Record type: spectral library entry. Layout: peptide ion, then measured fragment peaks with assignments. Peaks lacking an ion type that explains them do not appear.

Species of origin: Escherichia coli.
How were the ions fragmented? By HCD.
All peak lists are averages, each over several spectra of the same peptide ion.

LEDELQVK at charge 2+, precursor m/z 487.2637
72.081 15 imm V
84.045 3 imm E-H2O
84.081 5 imm K-NH3
86.097 100 imm L/I
101.071 3 imm Q
102.055 7 imm E
129.102 6 y1-H2O
130.086 3 y1-NH3
147.113 7 y1
215.139 36 a2
228.134 2 int(QV)
242.150 5 int(LQ)
243.134 12 b2
246.181 6 y2
356.229 3 y3-H2O
357.212 3 y3-NH3
358.160 7 b3
374.119 2 int(EDE)
374.240 4 y3
616.365 4 y5
731.393 12 y6
860.436 3 y7
Confidence: 99%